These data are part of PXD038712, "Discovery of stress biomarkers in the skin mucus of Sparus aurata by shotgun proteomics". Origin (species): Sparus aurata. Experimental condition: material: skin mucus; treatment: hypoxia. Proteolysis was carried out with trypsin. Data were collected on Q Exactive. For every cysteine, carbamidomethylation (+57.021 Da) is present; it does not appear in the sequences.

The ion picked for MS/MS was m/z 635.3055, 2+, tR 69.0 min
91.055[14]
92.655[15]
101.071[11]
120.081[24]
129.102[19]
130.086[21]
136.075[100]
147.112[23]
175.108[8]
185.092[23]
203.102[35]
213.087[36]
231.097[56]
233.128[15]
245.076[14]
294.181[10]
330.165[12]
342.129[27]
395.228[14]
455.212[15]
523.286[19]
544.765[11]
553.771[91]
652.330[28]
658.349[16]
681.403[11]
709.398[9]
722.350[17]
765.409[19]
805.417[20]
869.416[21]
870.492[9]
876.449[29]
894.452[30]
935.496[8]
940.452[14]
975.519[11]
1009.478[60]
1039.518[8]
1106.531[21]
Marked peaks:
147.112,y1
294.181,y2
395.228,y3
523.286,y4
652.330,y5
765.409,y6
894.452,y7
1009.478,y8
1106.531,y9
553.771,y9^2
129.102,y1-18
130.086,y1-17
876.449,y7-18
544.765,y9-18^2
233.128,a2
185.092,internal PD-28
213.087,internal PD
245.076,internal DE
342.129,internal PDE
455.212,internal PDEL
101.071,imm. Q
120.081,imm. F
136.075,imm. Y
Interpretation: YPDELEQTFK
Estimated probability: 99%
Mods: none
Elemental formula: C58H84N12O20
Theoretical neutral mass: 1268.5925 Da
Error: +3.1 ppm
Intensity explained: 70%
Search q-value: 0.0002
Source protein: Eukaryotic translation elongation factor 1 gamma (EEF1G, A0A671VRW6)
Residues: 340-349
Organism: Sparus aurata
Precursor neutral mass: 1268.596 Da